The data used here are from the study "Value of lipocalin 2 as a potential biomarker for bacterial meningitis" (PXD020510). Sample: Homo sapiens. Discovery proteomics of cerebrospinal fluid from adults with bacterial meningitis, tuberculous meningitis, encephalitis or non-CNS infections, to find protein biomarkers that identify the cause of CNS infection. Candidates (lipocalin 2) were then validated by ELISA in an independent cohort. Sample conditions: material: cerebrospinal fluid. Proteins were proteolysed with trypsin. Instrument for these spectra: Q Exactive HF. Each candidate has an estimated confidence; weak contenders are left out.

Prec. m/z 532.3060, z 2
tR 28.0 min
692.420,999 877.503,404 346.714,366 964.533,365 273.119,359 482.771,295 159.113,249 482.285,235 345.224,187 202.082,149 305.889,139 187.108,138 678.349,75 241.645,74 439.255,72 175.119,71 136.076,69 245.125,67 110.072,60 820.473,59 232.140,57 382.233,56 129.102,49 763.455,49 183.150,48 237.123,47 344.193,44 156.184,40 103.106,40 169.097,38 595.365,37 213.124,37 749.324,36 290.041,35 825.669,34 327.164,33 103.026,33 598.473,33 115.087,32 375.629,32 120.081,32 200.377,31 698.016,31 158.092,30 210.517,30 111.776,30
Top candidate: VSGGAPLHLGR
Est. probability: 99%
Elemental formula: C46H78N16O13
Precursor mass error: +3.8 ppm
Cleavages seen: 10 of 10
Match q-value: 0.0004
Source protein: G-protein coupled receptor 37-like 1 (GPR37L1, O60883)
Precursor neutral mass: 1062.597 Da
Order taken from the database: none
Marked peaks: imm. H at 110.072, y1-NH3 at 158.092, a2 at 159.113, b2-H2O at 169.097, y1 at 175.119, b2 at 187.108, SGG internal at 202.082, y2 at 232.140, SGGA internal at 273.119, y3 at 345.224, y6++ at 346.714, y7++ at 382.233, y9++ at 439.255, y4 at 482.285, y10++ at 482.771, y5 at 595.365, y6 at 692.420, y7 at 763.455, y8 at 820.473, y9 at 877.503, y10 at 964.533